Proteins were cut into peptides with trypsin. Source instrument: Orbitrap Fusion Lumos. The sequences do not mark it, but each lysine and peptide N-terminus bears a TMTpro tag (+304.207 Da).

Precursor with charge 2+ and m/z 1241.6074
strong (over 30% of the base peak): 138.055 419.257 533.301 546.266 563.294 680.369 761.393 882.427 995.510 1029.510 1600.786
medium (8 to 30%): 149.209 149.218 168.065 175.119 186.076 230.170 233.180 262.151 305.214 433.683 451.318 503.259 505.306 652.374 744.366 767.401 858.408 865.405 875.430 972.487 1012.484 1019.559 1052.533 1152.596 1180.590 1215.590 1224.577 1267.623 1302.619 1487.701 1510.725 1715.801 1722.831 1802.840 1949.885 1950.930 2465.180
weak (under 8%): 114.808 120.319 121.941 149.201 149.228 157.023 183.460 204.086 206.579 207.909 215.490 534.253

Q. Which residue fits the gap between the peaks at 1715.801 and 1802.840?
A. Taking the difference yields 87.039, in agreement with serine (S), residue mass 87.032.

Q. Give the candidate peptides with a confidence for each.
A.
1) NNFSDLGQSWGPNPTPGFSR, 99%

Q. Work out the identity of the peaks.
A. y(1) = 175.119, y(2) = 262.151, cleaved tag = 305.214, b(1) = 419.257, a(2) = 505.306, b(2) = 533.301, y(5)-NH3 = 546.266, y(5) = 563.294, a(3) = 652.374, b(3) = 680.369, y(7) = 761.393, b(4) = 767.401, y(16)++ = 858.408, b(5)-NH3 = 865.405, y(8) = 875.430, b(5) = 882.427, y(9) = 972.487, b(6) = 995.510, y(10)-NH3 = 1012.484, y(10) = 1029.510, b(7) = 1052.533, a(8) = 1152.596, b(8) = 1180.590, y(11) = 1215.590, b(9) = 1267.623, y(12) = 1302.619, y(14) = 1487.701, b(11) = 1510.725, y(15) = 1600.786, y(16) = 1715.801, y(17) = 1802.840

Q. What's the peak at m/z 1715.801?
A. The annotation at m/z 1715.801 is y(16), which stands for the last 16 residues (DLGQSWGPNPTPGFSR), charge 1+.

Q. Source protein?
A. Uncharacterized protein C6orf132 homolog (Q91Z58), residues 1030 to 1049.